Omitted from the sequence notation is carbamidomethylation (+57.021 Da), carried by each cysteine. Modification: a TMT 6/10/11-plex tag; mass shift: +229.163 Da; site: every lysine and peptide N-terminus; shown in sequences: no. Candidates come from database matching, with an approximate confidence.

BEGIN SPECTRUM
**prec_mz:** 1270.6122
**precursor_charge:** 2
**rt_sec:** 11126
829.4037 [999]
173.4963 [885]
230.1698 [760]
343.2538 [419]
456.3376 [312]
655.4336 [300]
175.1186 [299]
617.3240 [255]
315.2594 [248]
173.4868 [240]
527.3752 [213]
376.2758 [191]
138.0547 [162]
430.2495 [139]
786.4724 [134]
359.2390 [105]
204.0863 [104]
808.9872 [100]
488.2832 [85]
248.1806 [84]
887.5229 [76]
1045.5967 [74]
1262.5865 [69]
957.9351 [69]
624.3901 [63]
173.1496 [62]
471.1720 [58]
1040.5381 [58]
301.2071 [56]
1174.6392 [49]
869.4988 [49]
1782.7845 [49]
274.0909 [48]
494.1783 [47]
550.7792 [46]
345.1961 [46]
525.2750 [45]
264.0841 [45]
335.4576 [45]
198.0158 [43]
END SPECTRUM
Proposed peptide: ILAQMTGTEYMQDPDEEALR
Probability: 0.99
Modifications: only the fixed ones
Molecular formula: C105[13C]4H175N26[15N]O38S2
Calculated mass: 2539.2137 Da
Precursor error: -1.5 ppm
Observed mass: 2539.210 Da
Residues the ladder does not order: G7-T8, Y10-D13, P14-D15, A18-L19
Fragment ions:
175.1186 → y(1)
230.1698 → whole tag
315.2594 → a(1)
343.2538 → b(1)
359.2390 → y(3)
456.3376 → b(2)
471.1720 → int. PDEE
488.2832 → y(4)
527.3752 → b(3)
617.3240 → y(5)
655.4336 → b(4)
786.4724 → b(5)
829.4037 → y(7)
887.5229 → b(6)
1045.5967 → b(8)
1174.6392 → b(9)

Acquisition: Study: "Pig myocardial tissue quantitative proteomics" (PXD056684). Organism: Sus scrofa domesticus. Sample conditions: strain: Large White; material: myocardial tissue. For digestion, trypsin was used. Instrument: Orbitrap Fusion (fragmentation by HCD).